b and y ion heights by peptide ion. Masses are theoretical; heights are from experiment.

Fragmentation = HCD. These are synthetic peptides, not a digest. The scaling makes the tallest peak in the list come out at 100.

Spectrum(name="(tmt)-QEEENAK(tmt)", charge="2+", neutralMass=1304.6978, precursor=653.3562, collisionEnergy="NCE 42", peaks=[(358.229,100,"b1"),(376.276,95,"y1"),(447.313,54,"y2"),(487.271,48,"b2"),(561.356,41,"y3"),(616.314,57,"b3"),(690.398,47,"y4"),(745.357,72,"b4"),(819.441,39,"y5"),(859.399,68,"b5"),(930.437,31,"b6")])

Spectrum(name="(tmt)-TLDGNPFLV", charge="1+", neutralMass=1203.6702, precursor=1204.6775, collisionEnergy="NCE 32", peaks=[(331.218,19,"b1"),(444.302,15,"b2"),(475.292,6,"y4"),(559.329,75,"b3"),(616.350,20,"b4"),(730.393,100,"b5"),(827.446,17,"b6"),(974.514,40,"b7"),(1087.599,24,"b8")])

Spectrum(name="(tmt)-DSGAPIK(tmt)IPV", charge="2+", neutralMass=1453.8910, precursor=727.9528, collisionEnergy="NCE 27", peaks=[(215.139,4,"y2"),(345.197,4,"b1"),(432.229,2,"b2"),(560.288,7,"b4"),(564.345,17,"b7 2+"),(620.887,100,"b8 2+"),(669.413,2,"b9 2+"),(685.481,1,"y4"),(770.425,1,"b6"),(895.618,4,"y6"),(1110.708,1,"y9")])

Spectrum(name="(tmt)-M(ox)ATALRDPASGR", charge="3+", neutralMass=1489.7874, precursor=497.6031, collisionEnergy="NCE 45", peaks=[(175.119,19,"y1"),(232.140,4,"y2"),(244.135,4,"y5 2+"),(319.172,7,"y3"),(377.206,2,"b1"),(390.210,9,"y4"),(436.241,1,"y8 2+"),(448.243,1,"b2"),(471.759,12,"y9 2+"),(487.262,100,"y5"),(522.283,2,"y10 2+"),(549.290,3,"b3"),(557.802,10,"y11 2+"),(602.289,7,"y6"),(620.328,3,"b4")])

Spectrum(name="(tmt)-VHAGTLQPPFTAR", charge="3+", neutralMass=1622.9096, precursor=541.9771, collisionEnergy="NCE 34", peaks=[(175.119,8,"y1"),(233.652,8,"b2 2+"),(246.156,2,"y2"),(269.171,5,"b3 2+"),(296.166,11,"y5 2+"),(297.682,18,"b4 2+"),(329.239,6,"b1"),(344.692,38,"y6 2+"),(347.204,3,"y3"),(348.206,36,"b5 2+"),(404.748,11,"b6 2+"),(466.298,18,"b2"),(468.777,18,"b7 2+"),(494.272,5,"y4"),(537.335,7,"b3"),(591.325,34,"y5"),(594.356,7,"b4"),(688.378,100,"y6"),(695.404,17,"b5"),(808.488,14,"b6"),(816.436,12,"y7"),(929.520,3,"y8"),(936.546,9,"b7")])

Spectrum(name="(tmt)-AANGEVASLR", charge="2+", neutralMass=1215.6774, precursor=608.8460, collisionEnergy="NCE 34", peaks=[(175.119,100,"y1"),(288.203,9,"y2"),(301.207,54,"b1"),(372.244,26,"b2"),(375.235,8,"y3"),(446.272,10,"y4"),(486.287,17,"b3"),(543.309,11,"b4"),(545.341,48,"y5"),(672.351,87,"b5"),(674.383,2,"y6"),(731.405,12,"y7"),(771.420,34,"b6"),(842.457,34,"b7"),(845.448,18,"y8"),(916.485,34,"y9"),(929.489,30,"b8"),(1042.573,14,"b9")])

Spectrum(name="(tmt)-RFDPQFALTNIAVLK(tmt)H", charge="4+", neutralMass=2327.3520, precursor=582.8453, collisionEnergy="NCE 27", peaks=[(156.077,12,"y1"),(257.171,2,"y2 2+"),(313.713,5,"y3 2+"),(324.687,100,"b3 2+"),(363.247,4,"y4 2+"),(398.766,2,"y5 2+"),(513.335,8,"y2"),(546.295,2,"b7 2+"),(561.005,1,"y13 3+"),(602.837,3,"b8 2+"),(626.419,6,"y3"),(648.367,2,"b3"),(653.361,2,"b9 2+"),(710.383,12,"b10 2+"),(725.101,8,"b15 3+"),(766.925,4,"b11 2+"),(796.524,2,"y5"),(802.443,6,"b12 2+"),(841.004,14,"y13 2+"),(851.978,2,"b13 2+")])

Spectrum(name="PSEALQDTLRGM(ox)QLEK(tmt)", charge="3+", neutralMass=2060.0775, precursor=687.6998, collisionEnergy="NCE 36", peaks=[(185.092,45,"b2"),(314.135,42,"b3"),(376.276,55,"y1"),(385.172,68,"b4"),(498.256,13,"b5"),(505.318,26,"y2"),(553.813,6,"y7 2+"),(626.314,6,"b6"),(660.879,32,"y9 2+"),(718.392,32,"y10 2+"),(746.461,10,"y4"),(782.422,52,"y11 2+"),(838.964,29,"y12 2+"),(874.482,26,"y13 2+"),(939.004,13,"y14 2+"),(950.518,100,"y6"),(982.520,32,"y15 2+")])

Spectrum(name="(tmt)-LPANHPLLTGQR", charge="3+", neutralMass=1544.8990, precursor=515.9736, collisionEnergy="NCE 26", peaks=[(175.119,5,"y1"),(343.254,12,"b1"),(360.199,6,"y3"),(381.727,70,"b5 2+"),(392.737,94,"y7 2+"),(430.253,6,"b6 2+"),(461.247,23,"y4"),(486.795,19,"b7 2+"),(511.344,6,"b3"),(518.288,1,"y9 2+"),(543.337,10,"b8 2+"),(574.331,39,"y5"),(593.861,3,"b9 2+"),(602.333,9,"y11 2+"),(625.387,84,"b4"),(686.401,3,"b11 2+"),(687.415,21,"y6"),(762.446,44,"b5"),(784.468,100,"y7"),(921.526,1,"y8")])